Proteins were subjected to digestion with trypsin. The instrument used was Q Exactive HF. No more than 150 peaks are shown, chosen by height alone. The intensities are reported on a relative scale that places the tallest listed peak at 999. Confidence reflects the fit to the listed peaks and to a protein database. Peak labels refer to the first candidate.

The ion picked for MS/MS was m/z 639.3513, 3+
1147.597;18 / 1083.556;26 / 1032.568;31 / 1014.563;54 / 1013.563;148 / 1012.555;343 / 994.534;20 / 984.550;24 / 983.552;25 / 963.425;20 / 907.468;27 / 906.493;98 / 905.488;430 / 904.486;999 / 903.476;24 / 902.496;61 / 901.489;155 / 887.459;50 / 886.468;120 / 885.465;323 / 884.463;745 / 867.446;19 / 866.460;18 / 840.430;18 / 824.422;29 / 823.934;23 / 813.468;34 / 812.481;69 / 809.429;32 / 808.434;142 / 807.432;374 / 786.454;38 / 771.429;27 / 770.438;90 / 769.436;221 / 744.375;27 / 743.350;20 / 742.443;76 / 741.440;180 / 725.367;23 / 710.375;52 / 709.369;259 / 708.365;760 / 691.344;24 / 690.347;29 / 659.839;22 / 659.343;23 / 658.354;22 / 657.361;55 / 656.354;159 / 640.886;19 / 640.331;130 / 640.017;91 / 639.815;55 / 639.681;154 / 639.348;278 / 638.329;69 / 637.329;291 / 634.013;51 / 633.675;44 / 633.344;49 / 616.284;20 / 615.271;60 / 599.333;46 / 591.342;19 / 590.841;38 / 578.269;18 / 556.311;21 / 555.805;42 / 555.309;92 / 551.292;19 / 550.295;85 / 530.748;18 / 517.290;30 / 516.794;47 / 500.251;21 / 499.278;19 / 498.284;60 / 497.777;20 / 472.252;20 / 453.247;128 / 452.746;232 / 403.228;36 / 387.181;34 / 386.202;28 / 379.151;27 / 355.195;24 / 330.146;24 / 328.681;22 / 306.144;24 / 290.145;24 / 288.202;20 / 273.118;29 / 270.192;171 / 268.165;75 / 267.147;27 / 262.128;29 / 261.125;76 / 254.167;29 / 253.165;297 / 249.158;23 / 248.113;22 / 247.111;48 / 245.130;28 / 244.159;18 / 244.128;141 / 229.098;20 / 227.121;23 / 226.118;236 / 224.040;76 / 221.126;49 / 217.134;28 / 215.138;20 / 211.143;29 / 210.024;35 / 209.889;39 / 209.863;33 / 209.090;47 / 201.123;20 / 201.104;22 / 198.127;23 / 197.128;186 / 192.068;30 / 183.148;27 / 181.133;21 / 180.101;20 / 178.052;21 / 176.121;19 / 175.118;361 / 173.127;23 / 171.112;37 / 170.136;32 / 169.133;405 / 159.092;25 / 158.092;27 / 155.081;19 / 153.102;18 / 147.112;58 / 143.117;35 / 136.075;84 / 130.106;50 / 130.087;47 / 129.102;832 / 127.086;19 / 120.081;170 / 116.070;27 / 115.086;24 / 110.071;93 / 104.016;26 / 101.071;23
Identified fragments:
175.118  y1
290.145  y2
403.228  y3
550.295  y4
637.329  y5
708.365  y6
807.432  y7
904.486  y8
452.746  y8²⁺
516.794  y9²⁺
1147.597  y10
823.934  y15²⁺
270.192  b2
498.284  b4
599.333  b5
656.354  b6
328.681  b6²⁺
769.436  b7
884.463  b8
1012.555  b9
555.309  b10²⁺
158.092  y1-NH3
273.118  y2-NH3
386.202  y3-NH3
887.459  y8-NH3
253.165  b2-NH3
127.086  b2-NH3²⁺
866.460  b8-H2O
497.777  b9-H2O²⁺
741.440  a7
633.344  precursor-H2O³⁺
639.348  precursor³⁺
143.117  internal GL-CO
169.133  internal PV-CO
171.112  internal GL
197.128  internal PV
201.104  internal PM-CO
229.098  internal PM
244.128  internal DK
268.165  internal PVA
306.144  internal ASF
330.146  internal PMT
355.195  internal PVAS
500.251  internal PMTGL
120.081  imm F
170.136  internal PV-CO+i
176.121  y1+i
245.130  internal DK+i
254.167  b2-NH3+i
453.247  y8²⁺+i
555.805  b10²⁺+i
556.311  b10²⁺+2i
633.675  precursor-H2O³⁺+i
634.013  precursor-H2O³⁺+2i
638.329  y5+i
639.681  precursor³⁺+i
640.017  precursor³⁺+2i
657.361  b6+i
709.369  y6+i
710.375  y6+2i
742.443  a7+i
770.438  b7+i
808.434  y7+i
885.465  b8+i
886.468  b8+2i
905.488  y8+i
906.493  y8+2i
1013.563  b9+i
1014.563  b9+2i
Candidate: LRPMTGLDKPVASFLDR (almost certain, 99%)
PTMs: none
Formula: C85H142N24O24S
Precursor mass error: -1.5 ppm
Neutral mass: 1915.032 Da
Stretches of unproven order: L1-R2, P3-M4